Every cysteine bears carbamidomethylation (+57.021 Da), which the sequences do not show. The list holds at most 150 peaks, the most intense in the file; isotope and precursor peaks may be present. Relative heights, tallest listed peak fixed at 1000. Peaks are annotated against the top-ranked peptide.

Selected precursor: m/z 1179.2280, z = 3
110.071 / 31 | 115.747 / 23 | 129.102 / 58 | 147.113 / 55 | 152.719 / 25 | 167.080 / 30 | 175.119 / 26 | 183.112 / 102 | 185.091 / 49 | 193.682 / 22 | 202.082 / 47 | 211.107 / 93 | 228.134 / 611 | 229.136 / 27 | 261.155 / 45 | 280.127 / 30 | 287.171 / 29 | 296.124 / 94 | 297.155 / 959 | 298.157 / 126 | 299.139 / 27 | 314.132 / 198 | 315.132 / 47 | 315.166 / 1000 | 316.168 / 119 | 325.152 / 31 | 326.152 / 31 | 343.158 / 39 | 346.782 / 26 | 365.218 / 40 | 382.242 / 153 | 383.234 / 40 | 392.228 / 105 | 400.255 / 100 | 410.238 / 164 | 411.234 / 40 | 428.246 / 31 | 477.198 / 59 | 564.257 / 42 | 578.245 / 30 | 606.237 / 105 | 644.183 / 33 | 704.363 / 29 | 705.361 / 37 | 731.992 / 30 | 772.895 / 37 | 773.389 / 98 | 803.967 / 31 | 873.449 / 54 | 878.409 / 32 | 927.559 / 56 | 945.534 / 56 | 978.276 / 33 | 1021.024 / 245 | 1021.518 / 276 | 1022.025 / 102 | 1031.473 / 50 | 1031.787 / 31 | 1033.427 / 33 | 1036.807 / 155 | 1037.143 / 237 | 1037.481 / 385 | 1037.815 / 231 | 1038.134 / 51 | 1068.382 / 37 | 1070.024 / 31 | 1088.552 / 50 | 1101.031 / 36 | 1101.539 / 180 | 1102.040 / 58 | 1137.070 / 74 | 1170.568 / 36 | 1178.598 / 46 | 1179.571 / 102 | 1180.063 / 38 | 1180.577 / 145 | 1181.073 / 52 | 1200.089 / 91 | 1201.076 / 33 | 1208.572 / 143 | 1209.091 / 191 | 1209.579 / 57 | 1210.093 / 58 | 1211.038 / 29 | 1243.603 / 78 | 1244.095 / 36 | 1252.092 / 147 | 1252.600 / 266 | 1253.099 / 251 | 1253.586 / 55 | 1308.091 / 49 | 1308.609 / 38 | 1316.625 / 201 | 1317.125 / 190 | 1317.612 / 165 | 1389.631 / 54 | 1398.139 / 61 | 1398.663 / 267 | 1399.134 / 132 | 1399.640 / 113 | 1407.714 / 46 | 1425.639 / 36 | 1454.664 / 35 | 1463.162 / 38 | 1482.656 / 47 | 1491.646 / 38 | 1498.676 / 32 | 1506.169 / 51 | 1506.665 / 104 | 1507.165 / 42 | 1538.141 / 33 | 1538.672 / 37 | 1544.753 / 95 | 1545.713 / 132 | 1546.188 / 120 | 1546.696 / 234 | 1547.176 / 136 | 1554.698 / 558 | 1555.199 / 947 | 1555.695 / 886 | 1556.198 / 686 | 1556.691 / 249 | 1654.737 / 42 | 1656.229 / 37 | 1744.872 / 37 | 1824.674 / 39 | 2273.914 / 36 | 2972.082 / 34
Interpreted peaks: immonium H (110.071), y1-H2O (129.102), y1 (147.113), internal PS-H2O (167.080), internal PS (185.091), internal NS (202.082), b2-NH3 (211.107), b2 (228.134), b2 13C (229.136), y2 (261.155), a3 (287.171), internal PSE-H2O (296.124), b3-H2O (297.155), b3-H2O 13C (298.157), internal PSE (314.132), b3 (315.166), b3 13C (316.168), a4 (400.255), b4-H2O (410.238), b4 (428.246), y5 (564.257), internal PSEYE (606.237), y12²⁺ (704.363), y13²⁺ (772.895), y8 (878.409), y18²⁺ (1021.024), y18²⁺ 13C (1021.518), y18²⁺ 13C2 (1022.025), y10 (1088.552), y19²⁺ (1101.031), y22-NH3²⁺ (1200.089), y22²⁺ (1208.572), y23-NH3²⁺ (1243.603), y23-NH3²⁺ 13C (1244.095), y23²⁺ (1252.092), y23²⁺ 13C (1252.600), y23²⁺ 13C2 (1253.099), y24-NH3²⁺ (1308.091), y24²⁺ (1316.625), y24²⁺ 13C (1317.125), y25-NH3²⁺ (1389.631), y25²⁺ (1398.139), y12 (1407.714), y27²⁺ (1506.169), y27²⁺ 13C (1506.665), y27²⁺ 13C2 (1507.165), y13 (1544.753), y28-H2O²⁺ (1545.713), y28-NH3²⁺ (1546.188), y28-NH3²⁺ 13C (1546.696), y28²⁺ (1554.698), y28²⁺ 13C (1555.199), y28²⁺ 13C2 (1555.695), y28²⁺ 13C3 (1556.198), y30²⁺ (1654.737), y15 (1744.872)
ID: LNSLPSEYESGSACPAQTVHYRPINLSSSENK (confident, 99%)
Mods: only the fixed ones
Formula: C150H235N43O54S
Mass error: -1.8 ppm
Bond coverage: 18 of 31
Measured neutral mass: 3534.662 Da

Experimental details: Species sampled: Homo sapiens. Sample conditions: run type: fraction series; strain: HCCLM3; material: cells; health: hepatocellular carcinoma; method: Q Exactive, data-dependent LC-MS/MS. Fragmentation | HCD.